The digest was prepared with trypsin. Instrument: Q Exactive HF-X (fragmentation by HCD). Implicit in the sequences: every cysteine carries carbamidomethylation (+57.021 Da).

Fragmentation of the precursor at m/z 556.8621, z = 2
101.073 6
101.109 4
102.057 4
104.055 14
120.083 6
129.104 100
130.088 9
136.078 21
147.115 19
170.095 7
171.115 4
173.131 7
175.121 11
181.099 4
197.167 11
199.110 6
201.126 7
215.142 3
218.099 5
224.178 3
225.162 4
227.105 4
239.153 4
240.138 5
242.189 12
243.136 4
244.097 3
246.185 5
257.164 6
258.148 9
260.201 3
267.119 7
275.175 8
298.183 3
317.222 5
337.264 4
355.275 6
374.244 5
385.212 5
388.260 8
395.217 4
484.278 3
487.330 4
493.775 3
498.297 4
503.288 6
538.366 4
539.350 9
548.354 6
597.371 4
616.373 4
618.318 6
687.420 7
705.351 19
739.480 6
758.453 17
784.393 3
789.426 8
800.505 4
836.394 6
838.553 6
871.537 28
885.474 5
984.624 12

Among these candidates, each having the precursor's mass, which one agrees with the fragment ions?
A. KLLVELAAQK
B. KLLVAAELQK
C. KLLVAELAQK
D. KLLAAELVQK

KLLAAELVQK, option D.

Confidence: 99%
Matched peaks:
147.115,y1+ +K
275.175,y2+ +Q
374.244,y3+ +V
487.330,y4+ +L
616.373,y5+ +E
758.453,y7+ +AA
871.537,y8+ +L
984.624,y9+ +L
242.189,b2+ +KL
355.275,b3+ +L
739.480,b7+
838.553,b8+ +V
129.104,y1-H2O+
130.088,y1-NH3+
257.164,y2-H2O+
258.148,y2-NH3+
224.178,b2-H2O+
225.162,b2-NH3+
337.264,b3-H2O+
101.109,a1+
548.354,parent-NH3++
385.212,int. LAAE
101.073,immonium Q
102.057,immonium E
Apparently also in the isolation window: IKLETSYQKPTVMSDDAGLK (4+), giving y2+ 260.201, y3+ 317.222, y4+ 388.260, y5+ 503.288, y6+ 618.318, y7+ 705.351, y8+ 836.394